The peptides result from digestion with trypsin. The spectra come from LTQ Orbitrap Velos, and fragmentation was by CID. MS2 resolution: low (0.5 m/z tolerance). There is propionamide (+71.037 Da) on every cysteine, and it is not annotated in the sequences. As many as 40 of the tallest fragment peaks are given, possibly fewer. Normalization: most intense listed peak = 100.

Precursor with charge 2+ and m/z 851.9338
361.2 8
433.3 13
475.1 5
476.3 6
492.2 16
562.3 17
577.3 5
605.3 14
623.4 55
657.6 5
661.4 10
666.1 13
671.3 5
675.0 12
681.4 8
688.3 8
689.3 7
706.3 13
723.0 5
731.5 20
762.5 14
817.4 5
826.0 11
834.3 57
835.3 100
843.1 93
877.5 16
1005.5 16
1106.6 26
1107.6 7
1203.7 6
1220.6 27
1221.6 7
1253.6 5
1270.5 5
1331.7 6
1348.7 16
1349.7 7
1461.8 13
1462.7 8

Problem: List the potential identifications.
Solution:
  QIIQNTQDTVESQAK (0.99)

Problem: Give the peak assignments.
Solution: 843.1 is prec-H2O²⁺ | 1220.6 is y11 | 1106.6 is y10 | 731.5 is y13²⁺ | 562.3 is y5 | 1005.5 is y9 | 877.5 is y8 | 1348.7 is y12 | 762.5 is y7 | 666.1 is y12-H2O²⁺ | 1461.8 is y13 | 433.3 is y4 | 675.0 is y12²⁺ | 661.4 is y6 | 1462.7 is y13 M+1 | 681.4 is b6-NH3 | 1221.6 is y11 M+1 | 1107.6 is y10 M+1 | 1349.7 is y12 M+1 | 1331.7 is y12-NH3 | 1203.7 is y11-NH3 | 1270.5 is b11 | 1253.6 is b11-NH3

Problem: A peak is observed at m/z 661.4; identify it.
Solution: The peak at m/z 661.4 comes from y6, that is, the last 6 residues (VESQAK), charge 1+.

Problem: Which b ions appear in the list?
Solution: b11.